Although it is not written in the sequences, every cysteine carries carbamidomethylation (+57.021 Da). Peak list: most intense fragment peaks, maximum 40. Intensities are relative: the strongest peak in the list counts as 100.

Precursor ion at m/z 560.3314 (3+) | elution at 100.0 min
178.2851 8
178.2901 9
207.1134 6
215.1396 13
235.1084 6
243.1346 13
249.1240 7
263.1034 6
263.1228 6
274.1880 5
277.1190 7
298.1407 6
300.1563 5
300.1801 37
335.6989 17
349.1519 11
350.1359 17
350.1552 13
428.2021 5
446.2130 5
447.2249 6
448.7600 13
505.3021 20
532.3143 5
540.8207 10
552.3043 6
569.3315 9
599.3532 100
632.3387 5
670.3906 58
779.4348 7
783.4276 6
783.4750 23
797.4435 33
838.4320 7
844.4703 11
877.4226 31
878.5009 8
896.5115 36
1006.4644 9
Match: QILDVLDVIAPVEVR - probable
Modified residues: none | Chemical formula: C76H131N19O23 | Error: +3.5 ppm | Bonds covered: 6 of 14 | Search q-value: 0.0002 | Observed mass: 1677.972 Da
Peaks accounted for: 274.1880 is y2; 599.3532 is y5; 300.1801 is y5²⁺; 670.3906 is y6; 335.6989 is y6²⁺; 783.4750 is y7; 569.3315 is b5; 797.4435 is b7; 896.5115 is b8; 552.3043 is b5-NH3; 779.4348 is b7-H2O; 878.5009 is b8-H2O

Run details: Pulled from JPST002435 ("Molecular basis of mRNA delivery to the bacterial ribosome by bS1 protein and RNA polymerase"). The sample was taken from Escherichia coli. Experimental condition: fraction: peptide SEC fraction 9. Protein digestion was performed with trypsin. Setup: Orbitrap Fusion Lumos, HCD.